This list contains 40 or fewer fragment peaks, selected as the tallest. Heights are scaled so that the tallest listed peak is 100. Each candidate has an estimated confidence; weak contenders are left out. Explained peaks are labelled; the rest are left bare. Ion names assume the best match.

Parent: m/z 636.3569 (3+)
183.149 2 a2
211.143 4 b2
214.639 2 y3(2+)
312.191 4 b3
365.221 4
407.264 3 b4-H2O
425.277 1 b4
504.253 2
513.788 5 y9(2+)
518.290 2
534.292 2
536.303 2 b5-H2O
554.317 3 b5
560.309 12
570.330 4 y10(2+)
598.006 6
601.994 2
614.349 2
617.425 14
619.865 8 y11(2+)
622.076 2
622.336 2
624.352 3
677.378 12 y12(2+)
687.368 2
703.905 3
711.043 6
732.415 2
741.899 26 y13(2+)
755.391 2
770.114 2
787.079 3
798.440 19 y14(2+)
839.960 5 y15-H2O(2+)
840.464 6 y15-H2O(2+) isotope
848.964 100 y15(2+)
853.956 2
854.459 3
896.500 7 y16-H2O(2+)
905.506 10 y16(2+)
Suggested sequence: PLTLEDVLGVLEAERPR
Posterior probability: 99%
Elemental formula: C84H143N23O27
Calculated mass: 1906.0524 Da
Mass error: -1.8 ppm
Intensity explained: 74%
Backbone bonds with an ion: 9 of 16
Measured neutral mass: 1906.049 Da
Specificity: one end was not made by the enzyme
Order not fixed by the main ion series: G9-E14, R15-R17

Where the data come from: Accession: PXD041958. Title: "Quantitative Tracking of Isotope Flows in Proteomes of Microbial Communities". Conditions of this sample: organism: acid mine drainage microbial community; material: biofilm; time: time point 0; setting: laboratory bioreactor, 40 °C, aerobic. Protein cleavage by trypsin. MS/MS on LTQ Orbitrap Velos, fragmentation by CID.